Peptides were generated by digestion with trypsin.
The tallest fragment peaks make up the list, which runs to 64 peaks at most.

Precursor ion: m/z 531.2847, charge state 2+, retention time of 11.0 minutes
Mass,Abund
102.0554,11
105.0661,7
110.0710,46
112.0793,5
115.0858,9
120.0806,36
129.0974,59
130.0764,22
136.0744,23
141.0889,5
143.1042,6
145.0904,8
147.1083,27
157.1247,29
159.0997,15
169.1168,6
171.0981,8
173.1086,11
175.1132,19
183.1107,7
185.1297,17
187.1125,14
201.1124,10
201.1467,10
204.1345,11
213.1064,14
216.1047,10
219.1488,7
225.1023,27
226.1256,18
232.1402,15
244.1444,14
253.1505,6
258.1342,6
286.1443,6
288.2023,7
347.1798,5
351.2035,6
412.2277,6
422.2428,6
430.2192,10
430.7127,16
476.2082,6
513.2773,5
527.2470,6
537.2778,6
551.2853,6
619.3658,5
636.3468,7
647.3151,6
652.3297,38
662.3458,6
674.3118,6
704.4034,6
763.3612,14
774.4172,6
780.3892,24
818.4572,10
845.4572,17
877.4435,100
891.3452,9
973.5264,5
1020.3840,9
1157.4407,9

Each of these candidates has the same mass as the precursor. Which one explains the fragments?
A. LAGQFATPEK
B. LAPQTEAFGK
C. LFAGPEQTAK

LAPQTEAFGK, option B. The counts of b and y ions that match are 2 for A, 8 for B and 0 for C.

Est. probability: 0.99
Identified fragments:
204.1345: y2
351.2035: y3
422.2428: y4
551.2853: y5
652.3297: y6
780.3892: y7
877.4435: y8
185.1297: b2
763.3612: y7-NH3
430.2192: y8-H2O++
430.7127: y8-NH3++
527.2470: int PQTEA
674.3118: int PQTEAF
102.0554: Imm-E
120.0806: Imm-F